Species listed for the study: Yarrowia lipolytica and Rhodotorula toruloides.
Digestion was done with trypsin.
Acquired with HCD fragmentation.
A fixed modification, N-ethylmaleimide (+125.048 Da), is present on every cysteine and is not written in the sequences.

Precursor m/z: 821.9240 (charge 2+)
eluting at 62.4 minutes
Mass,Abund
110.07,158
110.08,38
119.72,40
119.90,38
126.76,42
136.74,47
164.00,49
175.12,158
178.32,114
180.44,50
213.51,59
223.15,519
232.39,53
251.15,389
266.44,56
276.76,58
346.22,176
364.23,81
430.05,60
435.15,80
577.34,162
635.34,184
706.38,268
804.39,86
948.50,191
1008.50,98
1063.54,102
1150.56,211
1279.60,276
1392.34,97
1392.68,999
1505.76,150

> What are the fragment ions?
175.12 y1 +R, 635.34 y5, 948.50 y8 +ALE, 1063.54 y9 +D, 1150.56 y10 +S, 1279.60 y11 +E, 1392.68 y12 +L, 1505.76 y13 +I, 251.15 b2 +HI, 364.23 b3 +L, 346.22 b3-H2O, 223.15 a2, 110.07 imm H

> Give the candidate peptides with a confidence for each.
HILESDALEPYLSR
Certainty: 99%

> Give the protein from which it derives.
BY PROTMAP: gi|472586140|gb|EMS23668.1| 20S proteasome subunit alpha 6 [Rhodosporidium toruloides NP11] gi|647397774|emb|CDR41021.1| RHTO0S05e10924g1_1 [Rhodosporidium toruloides] (FGENESH: predicted gene_12.313, A0A0K3CNP1, Rhodotorula toruloides), residues 263 to 276.

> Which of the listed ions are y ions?
y1, y5, y8, y9, y10, y11, y12 and y13.

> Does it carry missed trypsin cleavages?
Zero.

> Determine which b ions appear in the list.
b2 and b3.